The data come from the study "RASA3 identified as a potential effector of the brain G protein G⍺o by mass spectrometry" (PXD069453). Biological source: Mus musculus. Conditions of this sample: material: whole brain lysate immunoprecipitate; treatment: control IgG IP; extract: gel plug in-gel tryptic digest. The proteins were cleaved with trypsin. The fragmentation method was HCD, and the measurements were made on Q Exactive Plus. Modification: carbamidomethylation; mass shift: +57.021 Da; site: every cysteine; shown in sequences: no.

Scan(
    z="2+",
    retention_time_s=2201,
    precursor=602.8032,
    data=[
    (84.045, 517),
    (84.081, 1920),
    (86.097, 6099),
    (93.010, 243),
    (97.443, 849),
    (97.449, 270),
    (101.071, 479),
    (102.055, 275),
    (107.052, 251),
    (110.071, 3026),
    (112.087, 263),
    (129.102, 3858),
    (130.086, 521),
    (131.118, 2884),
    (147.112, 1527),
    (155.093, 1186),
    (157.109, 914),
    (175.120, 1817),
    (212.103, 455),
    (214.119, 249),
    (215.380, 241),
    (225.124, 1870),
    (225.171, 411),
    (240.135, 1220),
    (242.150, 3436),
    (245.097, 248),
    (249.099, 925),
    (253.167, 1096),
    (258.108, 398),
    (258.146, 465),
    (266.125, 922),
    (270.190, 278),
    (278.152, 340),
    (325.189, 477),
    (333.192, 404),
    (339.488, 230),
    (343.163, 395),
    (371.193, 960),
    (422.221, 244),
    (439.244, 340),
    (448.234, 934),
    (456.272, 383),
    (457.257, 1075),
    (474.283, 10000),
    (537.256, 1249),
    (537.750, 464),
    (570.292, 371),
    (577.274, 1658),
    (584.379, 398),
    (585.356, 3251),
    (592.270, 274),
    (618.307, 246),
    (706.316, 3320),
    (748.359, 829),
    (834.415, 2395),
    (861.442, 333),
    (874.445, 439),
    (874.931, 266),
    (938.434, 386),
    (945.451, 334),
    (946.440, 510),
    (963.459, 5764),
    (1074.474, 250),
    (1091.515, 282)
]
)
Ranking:
#1 LQEKEECLR (99%)
Modified residues: only the fixed ones
Intensity explained: 48%
From protein: Myosin phosphatase Rho-interacting protein (Mprip, Q5SWZ5)
Taxon: Mus musculus
Ion assignments: 84.045 -> imm. E-H2O, 84.081 -> imm. K-NH3, 86.097 -> imm. L/I, 101.071 -> imm. Q, 102.055 -> imm. E, 112.087 -> imm. R-NH3, 157.109 -> y1-H2O, 175.120 -> y1, 225.124 -> b2-NH3, 240.135 -> internal EK-H2O, 242.150 -> b2, 258.108 -> internal QE, 258.146 -> internal EK, 371.193 -> b3, 448.234 -> y3, 537.256 -> y8-H2O++, 537.750 -> y8-NH3++, 577.274 -> y4, 706.316 -> y5, 834.415 -> y6, 945.451 -> y7-H2O, 946.440 -> y7-NH3, 963.459 -> y7, 1091.515 -> y8